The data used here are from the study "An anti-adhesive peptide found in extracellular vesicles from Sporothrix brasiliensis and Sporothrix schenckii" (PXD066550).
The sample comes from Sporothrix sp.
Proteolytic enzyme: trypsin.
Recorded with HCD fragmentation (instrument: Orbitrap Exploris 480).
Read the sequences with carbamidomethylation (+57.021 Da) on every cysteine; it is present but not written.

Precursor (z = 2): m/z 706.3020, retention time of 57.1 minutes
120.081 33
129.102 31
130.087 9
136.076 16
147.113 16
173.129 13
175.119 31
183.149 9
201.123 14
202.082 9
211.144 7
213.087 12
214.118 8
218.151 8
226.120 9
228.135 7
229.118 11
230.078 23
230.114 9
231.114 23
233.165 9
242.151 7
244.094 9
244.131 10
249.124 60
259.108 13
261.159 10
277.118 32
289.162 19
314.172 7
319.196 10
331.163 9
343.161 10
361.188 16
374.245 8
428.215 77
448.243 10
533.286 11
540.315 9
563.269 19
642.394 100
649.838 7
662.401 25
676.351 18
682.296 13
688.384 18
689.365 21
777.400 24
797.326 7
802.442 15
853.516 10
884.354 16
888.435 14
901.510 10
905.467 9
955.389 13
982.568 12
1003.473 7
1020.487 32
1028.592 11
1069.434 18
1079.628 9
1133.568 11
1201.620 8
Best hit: NDLNASDMFDNR
Confidence: very strong
Theoretical neutral mass: 1410.5834 Da
Precursor error: +4.3 ppm
Order taken from the database: N1-D2, M8-D10
Peak assignments: 120.08 = immonium F, 175.12 = y1, 202.08 = a2, 230.08 = b2, 289.16 = y2, 343.16 = b3, 682.30 = y5, 797.33 = y6, 884.35 = y7, 955.39 = y8, 1069.43 = y9
Probable second peptide in the scan: EFIDQTIDETAK [z=2] - 147.11 = y1, 218.15 = y2, 277.12 = b2, 319.20 = y3, 448.24 = y4, 563.27 = y5, 676.35 = y6, 777.40 = y7, 1020.49 = y9, 1133.57 = y10